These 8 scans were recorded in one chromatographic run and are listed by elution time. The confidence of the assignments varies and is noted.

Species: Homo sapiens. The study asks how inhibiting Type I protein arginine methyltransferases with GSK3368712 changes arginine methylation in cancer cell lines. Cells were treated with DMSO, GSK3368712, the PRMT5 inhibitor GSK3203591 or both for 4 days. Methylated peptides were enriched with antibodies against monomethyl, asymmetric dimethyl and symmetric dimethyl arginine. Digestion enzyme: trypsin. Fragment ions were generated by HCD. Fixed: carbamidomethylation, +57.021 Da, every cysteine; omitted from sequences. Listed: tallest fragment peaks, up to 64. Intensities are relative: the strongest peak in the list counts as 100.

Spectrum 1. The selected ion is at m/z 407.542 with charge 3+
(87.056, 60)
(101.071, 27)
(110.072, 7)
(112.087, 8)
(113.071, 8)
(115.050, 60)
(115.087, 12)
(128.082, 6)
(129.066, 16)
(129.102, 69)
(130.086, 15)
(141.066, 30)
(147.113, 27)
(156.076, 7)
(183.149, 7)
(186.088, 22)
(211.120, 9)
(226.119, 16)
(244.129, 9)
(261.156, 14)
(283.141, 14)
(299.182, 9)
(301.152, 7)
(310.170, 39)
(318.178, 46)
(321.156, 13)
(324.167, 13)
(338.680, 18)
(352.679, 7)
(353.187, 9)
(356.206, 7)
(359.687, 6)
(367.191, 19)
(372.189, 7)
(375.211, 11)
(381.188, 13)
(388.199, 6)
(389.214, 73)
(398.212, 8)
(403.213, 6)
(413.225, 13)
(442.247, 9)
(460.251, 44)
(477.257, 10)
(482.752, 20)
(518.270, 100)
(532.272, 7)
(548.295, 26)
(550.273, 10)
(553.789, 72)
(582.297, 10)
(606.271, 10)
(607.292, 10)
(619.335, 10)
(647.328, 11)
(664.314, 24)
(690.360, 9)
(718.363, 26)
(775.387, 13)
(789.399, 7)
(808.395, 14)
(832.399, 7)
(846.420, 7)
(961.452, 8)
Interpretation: GGAARPN[Ammonia-loss]GPAAGNK - fair
Ions assigned: 518.270 -> y11++; 389.214 -> y4; 553.789 -> y12++; 129.102 -> y1-H2O; 115.050 -> b2; 87.056 -> a2; 318.178 -> y3; 460.251 -> y5; 101.071 -> int. GA-CO; 147.113 -> y1; 664.314 -> b8; 186.088 -> b3; 482.752 -> y10++; 129.066 -> int. GA; 226.119 -> int. GPA; 130.086 -> y1-NH3; 261.156 -> y2; 808.395 -> y9; 381.188 -> b9++; 413.225 -> b5; 582.297 -> y13++; 607.292 -> b7; 244.129 -> y2-NH3; 299.182 -> int. AAR; 112.087 -> immonium R-NH3; 356.206 -> int. GAAR; 301.152 -> y3-NH3; 372.189 -> y4-NH3; 832.399 -> b10

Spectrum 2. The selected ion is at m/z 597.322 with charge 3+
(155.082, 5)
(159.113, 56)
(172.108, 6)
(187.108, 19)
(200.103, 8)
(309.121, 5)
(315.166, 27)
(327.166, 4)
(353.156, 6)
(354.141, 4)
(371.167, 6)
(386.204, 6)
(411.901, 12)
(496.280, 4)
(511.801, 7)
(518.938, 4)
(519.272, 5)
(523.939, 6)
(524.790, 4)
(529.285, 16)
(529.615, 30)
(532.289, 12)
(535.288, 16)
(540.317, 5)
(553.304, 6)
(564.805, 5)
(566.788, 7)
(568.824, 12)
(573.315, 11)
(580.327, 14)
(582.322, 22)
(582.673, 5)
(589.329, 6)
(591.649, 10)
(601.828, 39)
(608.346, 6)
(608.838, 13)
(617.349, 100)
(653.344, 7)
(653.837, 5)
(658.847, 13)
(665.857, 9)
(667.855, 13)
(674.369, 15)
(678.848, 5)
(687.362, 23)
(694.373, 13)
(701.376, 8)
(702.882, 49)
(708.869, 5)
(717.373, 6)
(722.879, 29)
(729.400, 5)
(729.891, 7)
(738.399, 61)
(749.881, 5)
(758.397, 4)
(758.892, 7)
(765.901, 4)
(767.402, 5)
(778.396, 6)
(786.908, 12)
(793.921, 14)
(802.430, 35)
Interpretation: SVQAGNPGGPGPGGR[Dimethyl]GR[Dimethyl]GR - tentative / SVQAGNPGGPGPGGRGR[Dimethyl]GR[Dimethyl] - speculative / SVQAGNPGGPGPGGR[Dimethyl]GRGR[Dimethyl] - speculative
These differ only in where the modification sits.
From protein: Far upstream element-binding protein 1 (FUBP1, Q96AE4)
Ions assigned for the first candidate: 617.349 -> y13++; 738.399 -> y16++; 159.113 -> a2; 702.882 -> y15++; 802.430 -> y17++; 315.166 -> b3; 187.108 -> b2; 535.288 -> y17+++; 674.369 -> y14++; 793.921 -> y17-NH3++; 608.838 -> y13-NH3++; 694.373 -> y15-NH3++; 568.824 -> y12++; 591.649 -> prec-NH3+++; 665.857 -> y14-NH3++; 200.103 -> int. QA; 729.891 -> y16-NH3++; 511.801 -> y10++; 371.167 -> int. QAGN; 386.204 -> b4; 172.108 -> int. QA-CO; 155.082 -> int. PG; 540.317 -> y11++; 678.848 -> b16-H2O++

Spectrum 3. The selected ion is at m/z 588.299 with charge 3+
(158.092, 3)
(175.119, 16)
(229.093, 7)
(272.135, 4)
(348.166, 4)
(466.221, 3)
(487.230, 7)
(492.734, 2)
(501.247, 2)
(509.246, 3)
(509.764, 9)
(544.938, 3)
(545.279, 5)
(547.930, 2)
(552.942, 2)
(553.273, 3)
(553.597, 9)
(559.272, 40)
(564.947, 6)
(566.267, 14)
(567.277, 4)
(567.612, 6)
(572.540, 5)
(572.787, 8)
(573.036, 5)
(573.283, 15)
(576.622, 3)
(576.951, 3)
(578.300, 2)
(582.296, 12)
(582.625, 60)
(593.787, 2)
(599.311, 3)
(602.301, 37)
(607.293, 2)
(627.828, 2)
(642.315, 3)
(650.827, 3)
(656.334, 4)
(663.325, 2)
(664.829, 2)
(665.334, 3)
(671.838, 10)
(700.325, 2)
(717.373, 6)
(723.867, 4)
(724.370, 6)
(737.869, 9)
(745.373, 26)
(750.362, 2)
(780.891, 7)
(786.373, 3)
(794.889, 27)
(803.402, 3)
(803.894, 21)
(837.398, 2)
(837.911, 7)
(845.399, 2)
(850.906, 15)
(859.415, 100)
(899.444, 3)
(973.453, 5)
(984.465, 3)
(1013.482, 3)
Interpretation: GGNFR[Dimethyl]GGAPGNR[Dimethyl]GGYNR - good
Monoisotopic mass: 1761.8771 Da
Explained intensity: 44%
From protein: Heterogeneous nuclear ribonucleoprotein U (HNRNPU, Q00839)
Ions assigned: 582.625 -> prec-NH3+++; 602.301 -> y12++; 794.889 -> b16++; 745.373 -> b8; 175.119 -> y1; 566.267 -> y5; 582.296 -> prec-H2O+++; 509.764 -> y9++; 737.869 -> b15++; 229.093 -> b3; 717.373 -> a8; 545.279 -> y10++; 272.135 -> y2-NH3; 656.334 -> b14++; 599.311 -> b12++; 158.092 -> y1-NH3; 899.444 -> b10; 1013.482 -> b11; 509.246 -> y4; 786.373 -> b16-NH3++; 593.787 -> y12-NH3++; 501.247 -> y9-NH3++; 627.828 -> b13++

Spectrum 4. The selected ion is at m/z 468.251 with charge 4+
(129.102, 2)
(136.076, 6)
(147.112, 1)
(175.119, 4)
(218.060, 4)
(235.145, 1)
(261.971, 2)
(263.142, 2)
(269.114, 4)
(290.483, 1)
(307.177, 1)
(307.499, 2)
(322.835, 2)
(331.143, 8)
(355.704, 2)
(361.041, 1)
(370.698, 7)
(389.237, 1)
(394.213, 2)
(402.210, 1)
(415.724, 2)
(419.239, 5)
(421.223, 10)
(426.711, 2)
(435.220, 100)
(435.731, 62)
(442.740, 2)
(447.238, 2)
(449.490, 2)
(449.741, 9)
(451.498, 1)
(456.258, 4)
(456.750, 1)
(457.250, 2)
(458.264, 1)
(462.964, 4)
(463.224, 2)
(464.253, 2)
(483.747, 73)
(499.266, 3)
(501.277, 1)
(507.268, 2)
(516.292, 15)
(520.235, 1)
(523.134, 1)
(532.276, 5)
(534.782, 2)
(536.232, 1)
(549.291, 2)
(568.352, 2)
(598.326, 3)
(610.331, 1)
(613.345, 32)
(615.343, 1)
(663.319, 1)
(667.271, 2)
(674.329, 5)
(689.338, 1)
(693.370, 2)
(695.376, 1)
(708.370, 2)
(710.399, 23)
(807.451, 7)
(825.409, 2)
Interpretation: GRGGR[Dimethyl]GGNEPPPPPPPFR - tentative / GR[Dimethyl]GGRGGNEPPPPPPPFR - tentative
These differ only in where the modification sits.
From protein: Serine/threonine-protein phosphatase 1 regulatory subunit 10 (PPP1R10, Q96QC0)
Ions assigned for the first candidate: 435.220 -> b9++; 483.747 -> b10++; 613.345 -> y5; 710.399 -> y6; 516.292 -> y4; 370.698 -> b8++; 807.451 -> y7; 532.276 -> b11++; 419.239 -> y3; 175.119 -> y1; 499.266 -> y4-NH3; 355.704 -> y6++; 322.835 -> b10+++; 426.711 -> b9-NH3++; 693.370 -> y6-NH3; 501.277 -> y9++; 307.177 -> y5++; 402.210 -> y3-NH3; 290.483 -> b9+++

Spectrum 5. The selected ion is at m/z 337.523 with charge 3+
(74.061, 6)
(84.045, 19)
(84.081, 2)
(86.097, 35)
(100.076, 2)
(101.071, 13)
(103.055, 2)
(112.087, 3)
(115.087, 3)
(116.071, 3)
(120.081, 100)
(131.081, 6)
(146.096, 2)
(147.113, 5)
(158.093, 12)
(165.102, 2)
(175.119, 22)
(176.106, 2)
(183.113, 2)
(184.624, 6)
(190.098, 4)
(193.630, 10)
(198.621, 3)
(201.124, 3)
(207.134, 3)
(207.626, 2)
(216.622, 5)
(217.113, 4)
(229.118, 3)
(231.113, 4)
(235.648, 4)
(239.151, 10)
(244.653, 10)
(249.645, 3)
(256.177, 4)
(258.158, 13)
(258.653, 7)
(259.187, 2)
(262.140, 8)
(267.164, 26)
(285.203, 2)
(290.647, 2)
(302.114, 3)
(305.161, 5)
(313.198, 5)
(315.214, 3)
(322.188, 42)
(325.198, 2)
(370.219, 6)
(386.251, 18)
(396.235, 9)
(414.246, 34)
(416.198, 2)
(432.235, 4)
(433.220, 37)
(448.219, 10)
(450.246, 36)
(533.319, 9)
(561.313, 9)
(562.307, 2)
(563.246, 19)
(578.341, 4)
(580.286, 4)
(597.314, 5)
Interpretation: [Dimethyl]-ARGTFQFR - good
Monoisotopic mass: 1009.5457 Da
Explained intensity: 65%
From protein: Thyroid hormone receptor-associated protein 3 (THRAP3, Q9Y2W1)
Ions assigned: 120.081 -> b2-NH3++; 322.188 -> y2; 433.220 -> y3-NH3; 450.246 -> y3; 414.246 -> b4; 175.119 -> y1; 84.045 -> immonium Q-NH3; 386.251 -> a4; 101.071 -> immonium Q; 158.093 -> y1-NH3; 239.151 -> b2-NH3; 396.235 -> b4-H2O; 561.313 -> b5; 533.319 -> a5; 74.061 -> immonium T; 313.198 -> b3; 597.314 -> y4; 305.161 -> y2-NH3; 256.177 -> b2; 432.235 -> y3-H2O; 217.113 -> y3-NH3++; 580.286 -> y4-NH3; 198.621 -> b4-H2O++; 112.087 -> immonium R-NH3; 285.203 -> a3; 290.647 -> y4-NH3++; 100.076 -> b1; 207.626 -> b4++

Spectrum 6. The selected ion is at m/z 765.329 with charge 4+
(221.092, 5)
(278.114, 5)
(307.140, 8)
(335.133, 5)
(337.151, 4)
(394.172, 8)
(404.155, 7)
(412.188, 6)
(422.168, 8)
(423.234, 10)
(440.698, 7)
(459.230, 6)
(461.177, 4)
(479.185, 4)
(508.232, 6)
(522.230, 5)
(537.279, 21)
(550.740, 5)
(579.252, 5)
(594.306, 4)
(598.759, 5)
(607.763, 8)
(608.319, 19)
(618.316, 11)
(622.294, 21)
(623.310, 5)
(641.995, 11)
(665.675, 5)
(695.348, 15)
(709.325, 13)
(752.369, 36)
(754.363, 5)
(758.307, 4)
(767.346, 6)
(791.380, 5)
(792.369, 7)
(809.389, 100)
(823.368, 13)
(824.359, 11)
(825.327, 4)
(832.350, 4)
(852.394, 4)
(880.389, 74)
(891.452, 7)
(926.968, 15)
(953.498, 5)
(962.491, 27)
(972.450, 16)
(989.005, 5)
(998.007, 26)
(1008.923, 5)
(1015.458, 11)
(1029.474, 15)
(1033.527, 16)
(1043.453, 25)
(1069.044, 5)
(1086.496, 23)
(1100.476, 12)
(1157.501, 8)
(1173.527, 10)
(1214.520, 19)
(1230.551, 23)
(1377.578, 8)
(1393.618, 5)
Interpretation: R[Methyl]GGSSYSGGGYGGGYSSGGYGSGGYGGSANSFR[Methyl] - good
Monoisotopic mass: 3057.2874 Da
Explained intensity: 72%
From protein: ATP-dependent RNA helicase A (DHX9, Q08211)
Ions assigned: 809.389 -> y8; 880.389 -> b10; 752.369 -> y7; 1043.453 -> b11; 1086.496 -> y11; 1230.551 -> y13; 537.279 -> y4; 622.294 -> b6; 1214.520 -> b14; 608.319 -> y5; 972.450 -> y9; 1029.474 -> y10; 695.348 -> y6; 823.368 -> b9; 709.325 -> b7; 1100.476 -> b12; 1015.458 -> a11; 1173.527 -> y12; 423.234 -> y3; 607.763 -> b14++; 1157.501 -> b13; 1377.578 -> b15; 440.698 -> b10++; 792.369 -> y8-NH3; 459.230 -> b5; 412.188 -> b9++; 550.740 -> b12++; 335.133 -> int. GGGY; 522.230 -> b11++; 278.114 -> int. GGY; 791.380 -> y8-H2O; 579.252 -> b13++; 1393.618 -> y14; 221.092 -> int. GY; 598.759 -> b14-H2O++; 852.394 -> a10; 832.350 -> y18-H2O++

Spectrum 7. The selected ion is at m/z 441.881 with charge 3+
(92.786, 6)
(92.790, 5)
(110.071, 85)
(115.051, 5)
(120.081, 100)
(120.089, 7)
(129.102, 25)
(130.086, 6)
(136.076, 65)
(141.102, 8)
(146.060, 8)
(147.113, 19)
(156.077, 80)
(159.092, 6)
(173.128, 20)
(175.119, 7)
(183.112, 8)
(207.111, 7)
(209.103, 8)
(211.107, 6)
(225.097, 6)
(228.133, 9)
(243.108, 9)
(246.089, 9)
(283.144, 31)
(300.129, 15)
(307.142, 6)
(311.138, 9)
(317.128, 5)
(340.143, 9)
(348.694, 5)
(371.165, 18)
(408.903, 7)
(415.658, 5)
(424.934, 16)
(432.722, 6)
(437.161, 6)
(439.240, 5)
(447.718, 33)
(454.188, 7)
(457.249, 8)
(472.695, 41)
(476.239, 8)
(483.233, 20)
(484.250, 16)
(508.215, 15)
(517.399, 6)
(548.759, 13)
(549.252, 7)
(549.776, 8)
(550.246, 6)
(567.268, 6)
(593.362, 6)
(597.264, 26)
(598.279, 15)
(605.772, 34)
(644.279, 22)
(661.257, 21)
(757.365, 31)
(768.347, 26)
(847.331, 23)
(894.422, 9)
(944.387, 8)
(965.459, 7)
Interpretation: INMAHLCIAGSH - firm
Monoisotopic mass: 1322.6224 Da
Explained intensity: 45%
Ions assigned: 110.071 -> immonium H; 156.077 -> y1; 605.772 -> y11++; 447.718 -> y8++; 757.365 -> y7; 597.264 -> y11-NH3++; 644.279 -> y6; 483.233 -> y9++; 371.165 -> y4; 484.250 -> y5; 300.129 -> y3; 548.759 -> y10++; 228.133 -> b2; 243.108 -> y2; 894.422 -> y8; 246.089 -> int. NM; 340.143 -> int. MAH; 209.103 -> int. AH; 454.188 -> int. NMAH; 965.459 -> y9; 225.097 -> y2-H2O; 211.107 -> b2-NH3; 550.246 -> b5-NH3; 567.268 -> b5; 317.128 -> int. NMA

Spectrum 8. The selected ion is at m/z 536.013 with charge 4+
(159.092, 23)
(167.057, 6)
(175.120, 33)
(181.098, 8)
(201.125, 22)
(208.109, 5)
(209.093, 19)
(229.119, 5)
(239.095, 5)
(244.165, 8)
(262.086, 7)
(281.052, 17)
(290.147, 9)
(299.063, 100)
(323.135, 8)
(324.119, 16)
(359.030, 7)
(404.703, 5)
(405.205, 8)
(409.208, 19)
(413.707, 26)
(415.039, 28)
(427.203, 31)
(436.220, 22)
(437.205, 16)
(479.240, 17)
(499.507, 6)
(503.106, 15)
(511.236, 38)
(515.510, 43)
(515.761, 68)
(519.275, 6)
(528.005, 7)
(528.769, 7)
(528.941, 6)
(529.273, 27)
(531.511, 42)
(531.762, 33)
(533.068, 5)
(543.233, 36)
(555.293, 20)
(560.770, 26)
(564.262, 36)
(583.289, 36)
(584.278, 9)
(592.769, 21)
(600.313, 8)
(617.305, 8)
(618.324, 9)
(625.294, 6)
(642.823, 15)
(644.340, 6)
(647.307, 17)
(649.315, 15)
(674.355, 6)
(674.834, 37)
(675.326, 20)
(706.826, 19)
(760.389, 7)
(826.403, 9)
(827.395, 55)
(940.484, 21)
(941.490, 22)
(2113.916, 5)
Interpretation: QPDLFKDIVNM[Dioxidation]LMHHDR - fair / QPDLFKDIVNMLM[Dioxidation]HHDR - speculative
These differ only in where the modification sits.
Ions assigned for the first candidate: 827.395 -> b7-NH3; 531.511 -> prec-H2O++++; 543.233 -> y8++; 583.289 -> b5-H2O; 564.262 -> y4; 175.120 -> y1; 531.762 -> prec-NH3++++; 427.203 -> y3; 413.707 -> b7-H2O++; 201.125 -> int. DL-CO; 941.490 -> b8-NH3 isotope; 436.220 -> b4-H2O; 940.484 -> b8-NH3; 592.769 -> y9++; 706.826 -> y11++; 209.093 -> b2-NH3; 324.119 -> b3-NH3; 437.205 -> b4-NH3; 649.315 -> y10++; 584.278 -> b5-NH3; 290.147 -> y2; 826.403 -> b7-H2O; 323.135 -> b3-H2O; 229.119 -> int. DL; 208.109 -> b2-H2O; 404.703 -> y6++